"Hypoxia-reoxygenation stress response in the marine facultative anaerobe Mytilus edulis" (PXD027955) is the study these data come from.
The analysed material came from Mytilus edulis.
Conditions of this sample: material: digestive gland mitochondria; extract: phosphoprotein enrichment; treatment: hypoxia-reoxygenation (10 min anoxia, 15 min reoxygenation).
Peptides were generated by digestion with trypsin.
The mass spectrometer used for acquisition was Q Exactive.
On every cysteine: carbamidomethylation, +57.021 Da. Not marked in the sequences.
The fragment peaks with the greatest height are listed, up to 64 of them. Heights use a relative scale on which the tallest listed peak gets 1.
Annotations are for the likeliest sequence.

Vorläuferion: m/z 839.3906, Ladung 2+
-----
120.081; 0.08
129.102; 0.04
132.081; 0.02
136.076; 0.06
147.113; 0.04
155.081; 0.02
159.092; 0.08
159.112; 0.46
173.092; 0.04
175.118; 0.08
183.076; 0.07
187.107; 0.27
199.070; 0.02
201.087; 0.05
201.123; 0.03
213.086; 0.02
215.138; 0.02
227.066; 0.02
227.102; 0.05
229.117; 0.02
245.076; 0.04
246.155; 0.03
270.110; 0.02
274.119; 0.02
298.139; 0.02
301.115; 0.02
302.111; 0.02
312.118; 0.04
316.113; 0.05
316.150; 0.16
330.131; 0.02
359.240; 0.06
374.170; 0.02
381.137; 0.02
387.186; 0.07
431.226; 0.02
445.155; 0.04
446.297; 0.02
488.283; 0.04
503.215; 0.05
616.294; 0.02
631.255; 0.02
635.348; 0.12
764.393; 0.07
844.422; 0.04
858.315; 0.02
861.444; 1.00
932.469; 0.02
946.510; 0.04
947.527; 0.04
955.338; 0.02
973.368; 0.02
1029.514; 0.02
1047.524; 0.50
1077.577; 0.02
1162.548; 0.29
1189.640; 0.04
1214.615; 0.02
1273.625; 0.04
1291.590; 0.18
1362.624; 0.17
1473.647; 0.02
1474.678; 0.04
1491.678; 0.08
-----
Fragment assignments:
- 175.118: y1 +R
- 246.155: y2 +A
- 359.240: y3 +L
- 488.283: y4 +E
- 635.348: y5 +F
- 764.393: y6 +E
- 861.444: y7 +P
- 431.226: y7(2+)
- 1047.524: y8 +W
- 1162.548: y9 +D
- 1291.590: y10 +Q(deam)
- 1362.624: y11 +A
- 1491.678: y12 +E
- 187.107: b2 +SV
- 316.150: b3 +E
- 387.186: b4 +A
- 631.255: b6 +Q(deam)D
- 844.422: y7-NH3
- 1029.514: y8-H2O
- 1473.647: y12-H2O
- 298.139: b3-H2O
- 159.112: a2
- 173.092: int. EA-CO
- 183.076: int. EA-H2O
- 201.087: int. EA
- 201.123: int. VE-CO
- 227.102: int. PE
- 229.117: int. VE
- 245.076: int. Q(deam)D
- 274.119: int. DW-CO
- 302.111: int. DW
- 312.118: int. EAQ(deam)-H2O
- 316.113: int. AQ(deam)D
- 330.131: int. EAQ(deam)
- 374.170: int. PEF
- 445.155: int. EAQ(deam)D
- 503.215: int. PEFE
- 616.294: int. PEFEL
- 120.081: imm. F
- 159.092: imm. W
Best hit: SVEAQ(deam)DWPEFELAR (prob. 0.99)
PTMs: deamidation on Q5
Chemical formula: C75H108N18O26
Calculated monoisotopic mass: 1676.7682 Da
Explained intensity: 88%
Cleavages seen: 12 of 13
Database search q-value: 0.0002
Organism: Mytilus edulis
Neutral mass: 1676.767 Da
Order not shown by the fragments: S1-V2